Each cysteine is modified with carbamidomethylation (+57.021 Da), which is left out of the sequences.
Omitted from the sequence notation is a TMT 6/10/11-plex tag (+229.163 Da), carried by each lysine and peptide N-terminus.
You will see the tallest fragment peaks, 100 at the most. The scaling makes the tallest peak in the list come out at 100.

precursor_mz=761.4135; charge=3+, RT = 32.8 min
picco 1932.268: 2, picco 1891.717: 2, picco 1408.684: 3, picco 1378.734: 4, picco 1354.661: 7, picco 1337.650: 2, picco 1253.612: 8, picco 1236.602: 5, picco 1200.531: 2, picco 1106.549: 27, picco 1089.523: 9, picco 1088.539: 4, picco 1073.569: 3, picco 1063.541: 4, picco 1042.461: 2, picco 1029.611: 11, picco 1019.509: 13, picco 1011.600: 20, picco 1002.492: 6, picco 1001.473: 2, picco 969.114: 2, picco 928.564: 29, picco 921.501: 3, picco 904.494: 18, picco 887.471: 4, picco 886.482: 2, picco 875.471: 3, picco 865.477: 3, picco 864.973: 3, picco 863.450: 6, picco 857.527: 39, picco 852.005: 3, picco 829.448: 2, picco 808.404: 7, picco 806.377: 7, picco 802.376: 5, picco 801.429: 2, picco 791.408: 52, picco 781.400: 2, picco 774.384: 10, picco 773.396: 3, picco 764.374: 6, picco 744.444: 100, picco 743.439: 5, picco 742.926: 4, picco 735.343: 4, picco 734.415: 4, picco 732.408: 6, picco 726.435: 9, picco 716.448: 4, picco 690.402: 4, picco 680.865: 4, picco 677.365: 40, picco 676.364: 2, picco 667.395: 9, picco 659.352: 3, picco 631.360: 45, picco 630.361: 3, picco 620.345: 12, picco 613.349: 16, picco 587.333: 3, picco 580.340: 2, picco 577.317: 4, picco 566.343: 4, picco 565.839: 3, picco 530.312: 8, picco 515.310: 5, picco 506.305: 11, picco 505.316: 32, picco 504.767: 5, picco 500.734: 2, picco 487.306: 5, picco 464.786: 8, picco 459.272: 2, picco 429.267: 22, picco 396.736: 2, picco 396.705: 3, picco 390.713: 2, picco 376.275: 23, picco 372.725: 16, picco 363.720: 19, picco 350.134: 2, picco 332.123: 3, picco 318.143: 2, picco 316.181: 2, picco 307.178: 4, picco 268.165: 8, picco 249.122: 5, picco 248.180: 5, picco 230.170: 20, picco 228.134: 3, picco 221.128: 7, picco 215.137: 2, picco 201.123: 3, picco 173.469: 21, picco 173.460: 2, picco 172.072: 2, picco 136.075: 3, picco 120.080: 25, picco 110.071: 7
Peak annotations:
ion	m/z
y1 +K	376.28
y2 +E	505.32
y3 +D	620.35
y4 +G	677.37
y5 +N	791.41
y6 +L	904.49
y7 +D	1019.51
y8 +S	1106.55
y9 +F	1253.61
y10 +T	1354.66
b3 +ATG	459.27
b4 +A	530.31
b5 +T	631.36
b6 +L	744.44
b7 +L	857.53
b8 +A	928.56
b9 +T	1029.61
b12 +FSD	1378.73
y2-H2O	487.31
y4-H2O	659.35
y5-H2O	773.40
y5-NH3	774.38
y6-H2O	886.48
y6-NH3	887.47
y7-NH3	1002.49
y8-H2O	1088.54
y8-NH3	1089.52
y9-NH3	1236.60
y10-NH3	1337.65
y11-NH3	1408.68
b5-H2O	613.35
b6-H2O	726.44
b9-H2O	1011.60
a6	716.45
int. NG	172.07
int. TL	215.14
int. TF-CO	221.13
int. LN	228.13
int. TF	249.12
int. FSD-H2O	332.12
int. FSD	350.13
immonium F	120.08
whole tag	230.17
Hits: {"ATGATLLATFSDLNGDEK": "99%"}
Modified residues: only the fixed ones
Formula: C94[13C]8H166N22[15N]2O34
Monoisotopic mass: 2281.2207 Da
Error: -0.9 ppm
Share of listed intensity explained: 69%
Cleavages seen: 15 of 17
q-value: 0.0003
Protein's organism: Chaetomium thermophilum
Precursor neutral mass: 2281.219 Da
Order taken from the database: A1-G3

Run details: The sample under study is from Thermochaetoides thermophila. Sample details: strain: CGMCC 3.17990; material: mycelium; medium: CCM medium; time: 3 days growth; temperature: 30, 50 and 55 °C mixed in one TMT set; fraction: 1. Protein cleavage by trypsin. Data were collected with HCD fragmentation on Q Exactive Plus.